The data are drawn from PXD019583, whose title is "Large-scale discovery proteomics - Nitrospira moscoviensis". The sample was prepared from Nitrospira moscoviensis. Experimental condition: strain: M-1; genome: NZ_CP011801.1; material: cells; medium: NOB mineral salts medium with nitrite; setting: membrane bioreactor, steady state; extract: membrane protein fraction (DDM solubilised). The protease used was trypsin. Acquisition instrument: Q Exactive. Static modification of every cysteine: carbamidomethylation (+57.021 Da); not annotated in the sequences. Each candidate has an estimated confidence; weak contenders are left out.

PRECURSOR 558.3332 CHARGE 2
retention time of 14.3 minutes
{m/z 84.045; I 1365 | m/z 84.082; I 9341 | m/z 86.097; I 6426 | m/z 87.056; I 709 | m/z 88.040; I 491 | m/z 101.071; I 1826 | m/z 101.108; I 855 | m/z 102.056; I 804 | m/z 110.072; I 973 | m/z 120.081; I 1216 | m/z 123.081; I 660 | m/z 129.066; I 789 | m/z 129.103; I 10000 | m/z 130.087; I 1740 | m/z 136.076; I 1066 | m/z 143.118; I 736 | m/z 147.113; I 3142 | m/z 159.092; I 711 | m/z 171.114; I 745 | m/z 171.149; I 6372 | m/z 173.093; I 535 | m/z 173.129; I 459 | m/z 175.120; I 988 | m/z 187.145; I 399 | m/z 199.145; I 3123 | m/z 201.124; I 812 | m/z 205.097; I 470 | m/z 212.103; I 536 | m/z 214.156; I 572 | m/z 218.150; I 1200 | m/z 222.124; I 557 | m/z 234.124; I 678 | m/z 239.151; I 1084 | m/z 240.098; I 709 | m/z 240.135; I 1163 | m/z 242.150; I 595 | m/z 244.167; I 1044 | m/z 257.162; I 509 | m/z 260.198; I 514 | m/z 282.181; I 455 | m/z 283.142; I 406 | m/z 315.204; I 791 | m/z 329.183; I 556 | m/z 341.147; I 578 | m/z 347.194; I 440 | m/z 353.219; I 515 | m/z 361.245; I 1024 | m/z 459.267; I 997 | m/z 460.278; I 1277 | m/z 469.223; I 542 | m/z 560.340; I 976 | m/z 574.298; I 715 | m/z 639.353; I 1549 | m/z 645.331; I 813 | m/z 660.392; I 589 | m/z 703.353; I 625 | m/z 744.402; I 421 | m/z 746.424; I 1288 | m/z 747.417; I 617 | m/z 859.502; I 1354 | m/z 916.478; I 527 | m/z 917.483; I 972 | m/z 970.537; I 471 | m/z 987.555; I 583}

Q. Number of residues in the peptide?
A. The peptide has 9 residues.

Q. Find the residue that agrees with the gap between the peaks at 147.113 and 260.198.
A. The observed gap, 113.085, agrees with the residue mass of leucine or isoleucine (L/I), 113.084.

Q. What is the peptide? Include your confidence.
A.
#1 KQIWAQTIK: near certain, 99%

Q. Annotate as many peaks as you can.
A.
* 129.103 = y1-H2O
* 84.082 = immonium K-NH3
* 86.097 = immonium L/I
* 147.113 = y1
* 101.071 = immonium Q
* 130.087 = y1-NH3
* 84.045 = immonium Q-NH3
* 859.502 = y7
* 746.424 = y6
* 240.135 = b2-NH3
* 239.151 = b2-H2O
* 361.245 = y3
* 560.340 = y5
* 101.108 = a1
* 159.092 = immonium W
* 987.555 = y8
* 353.219 = b3-NH3
* 260.198 = y2
* 257.162 = b2
* 970.537 = y8-NH3

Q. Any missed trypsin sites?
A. 1 in total, after K1.

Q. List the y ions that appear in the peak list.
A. y1, y2, y3, y5, y6, y7 and y8.

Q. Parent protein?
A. Lipoprotein (NITMOv2_4581, A0A0K2GJC6), residues 141 to 149.

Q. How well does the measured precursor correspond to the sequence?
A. By calculation the m/z is 558.3322, which means an error of +1.8 ppm.